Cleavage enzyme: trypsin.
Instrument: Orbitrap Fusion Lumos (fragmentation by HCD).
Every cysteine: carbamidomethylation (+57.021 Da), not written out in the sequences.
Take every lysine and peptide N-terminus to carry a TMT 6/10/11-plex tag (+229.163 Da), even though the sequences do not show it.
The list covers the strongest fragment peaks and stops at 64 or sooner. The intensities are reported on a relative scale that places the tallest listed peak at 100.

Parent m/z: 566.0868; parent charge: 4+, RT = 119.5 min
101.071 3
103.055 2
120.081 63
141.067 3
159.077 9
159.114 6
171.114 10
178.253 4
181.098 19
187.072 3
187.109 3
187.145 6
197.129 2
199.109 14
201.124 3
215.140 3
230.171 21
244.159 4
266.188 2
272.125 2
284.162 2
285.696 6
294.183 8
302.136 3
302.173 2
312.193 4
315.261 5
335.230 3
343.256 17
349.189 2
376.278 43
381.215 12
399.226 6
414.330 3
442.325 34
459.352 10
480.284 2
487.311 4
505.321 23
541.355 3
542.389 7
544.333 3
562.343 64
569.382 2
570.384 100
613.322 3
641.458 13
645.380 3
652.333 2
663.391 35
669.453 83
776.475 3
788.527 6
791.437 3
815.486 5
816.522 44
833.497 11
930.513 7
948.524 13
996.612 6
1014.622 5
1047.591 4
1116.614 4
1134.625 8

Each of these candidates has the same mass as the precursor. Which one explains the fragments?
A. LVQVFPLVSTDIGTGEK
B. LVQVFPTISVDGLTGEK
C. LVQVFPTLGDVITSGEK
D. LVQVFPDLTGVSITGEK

Chosen: B (LVQVFPTISVDGLTGEK). Matched ions (b and y): 11 for A, 15 for B, 10 for C and 10 for D.

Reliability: very strong
Annotation: 570.384 b3; 669.453 b4; 562.343 y3; 120.081 F immonium; 816.522 b5; 376.278 y1; 663.391 y4; 442.325 b2; 505.321 y2; 230.171 whole tag; 181.098 int PT-18; 343.256 b1; 199.109 int PT; 641.458 a4; 948.524 y7; 833.497 y6; 171.114 int GL; 159.077 int TG; 294.183 int PTI-18; 1134.625 y9; 930.513 y7-18; 542.389 a3; 159.114 int SV-28; 399.226 int PTIS; 996.612 b7-18; 788.527 a5; 187.145 int TI-28; 815.486 y6-18; 315.261 a1; 1014.622 b7; 244.159 y2-18^2; 487.311 y2-18; 312.193 int PTI; 1116.614 y9-18; 1047.591 y8; 776.475 y5; 544.333 y3-18; 187.109 int SV; 187.072 int GE; 101.071 Q immonium; 645.380 y4-18; 613.322 int PTISVD; 215.140 int TI; 141.067 int TG-18; 302.136 int SVD; 201.124 int IS; 414.330 a2; 197.129 int TI-18; 302.173 int TIS; 284.162 int TIS-18; 272.125 int VDG